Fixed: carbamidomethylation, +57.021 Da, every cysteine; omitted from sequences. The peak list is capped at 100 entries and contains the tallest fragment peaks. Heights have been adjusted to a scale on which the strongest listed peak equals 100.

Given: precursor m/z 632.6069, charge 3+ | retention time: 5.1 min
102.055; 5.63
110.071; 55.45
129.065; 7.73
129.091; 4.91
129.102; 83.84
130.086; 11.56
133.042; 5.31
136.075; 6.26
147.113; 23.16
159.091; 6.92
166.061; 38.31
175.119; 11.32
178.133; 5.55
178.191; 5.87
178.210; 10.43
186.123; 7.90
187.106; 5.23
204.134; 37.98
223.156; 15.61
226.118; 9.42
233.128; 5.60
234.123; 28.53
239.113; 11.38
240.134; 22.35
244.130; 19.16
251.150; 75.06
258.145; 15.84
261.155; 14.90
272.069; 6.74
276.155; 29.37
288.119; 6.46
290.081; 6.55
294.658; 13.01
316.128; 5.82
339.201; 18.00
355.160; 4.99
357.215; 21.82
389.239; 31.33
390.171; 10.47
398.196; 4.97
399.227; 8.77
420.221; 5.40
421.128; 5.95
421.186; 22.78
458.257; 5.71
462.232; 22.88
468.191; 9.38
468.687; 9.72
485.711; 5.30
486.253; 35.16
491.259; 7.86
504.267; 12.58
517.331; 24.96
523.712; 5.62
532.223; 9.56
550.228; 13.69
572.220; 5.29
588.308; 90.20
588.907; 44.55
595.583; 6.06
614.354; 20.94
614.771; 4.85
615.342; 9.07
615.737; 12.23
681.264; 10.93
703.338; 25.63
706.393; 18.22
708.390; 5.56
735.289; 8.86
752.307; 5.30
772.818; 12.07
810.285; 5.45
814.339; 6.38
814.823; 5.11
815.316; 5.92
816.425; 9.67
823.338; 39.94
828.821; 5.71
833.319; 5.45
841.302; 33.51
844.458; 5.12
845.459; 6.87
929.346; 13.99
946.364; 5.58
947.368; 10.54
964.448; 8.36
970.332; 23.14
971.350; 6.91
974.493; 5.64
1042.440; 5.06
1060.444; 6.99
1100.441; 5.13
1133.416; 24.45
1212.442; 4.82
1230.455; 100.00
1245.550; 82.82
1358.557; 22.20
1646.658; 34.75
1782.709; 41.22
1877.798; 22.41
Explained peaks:
1230.455,y(10)
129.102,y(1)-H2O
251.150,b(2)
110.071,immonium H
1782.709,y(15)
823.338,y(14)++
204.134,y(2)
841.302,y(7)
1133.416,y(9)
147.113,y(1)
970.332,y(8)
421.186,y(4)
1358.557,y(11)
244.130,y(3)-NH3
223.156,a(2)
261.155,y(3)
550.228,y(5)
615.737,y(10)++
772.818,y(13)++
130.086,y(1)-NH3
681.264,y(6)
532.223,y(5)-H2O
735.289,y(12)-H2O++
186.123,y(2)-H2O
288.119,int(TGE)
814.339,y(14)-H2O++
136.075,immonium Y
102.055,immonium E
133.042,immonium C(cam)
187.106,y(2)-NH3
814.823,y(14)-NH3++
1212.442,y(10)-H2O
Proposed peptide: IHTGEKPYECMECGGK (confidence 99%)
Mods: only the fixed ones; Formula: C78H122N22O27S3; Monoisotopic mass: 1894.8012 Da; Matched intensity: 44%; Bonds covered: 14 of 15; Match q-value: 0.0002; Precursor neutral mass: 1894.799 Da; Order not shown by the fragments: G4-E5

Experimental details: Peptides were generated by digestion with trypsin. Measured on Orbitrap Fusion Lumos.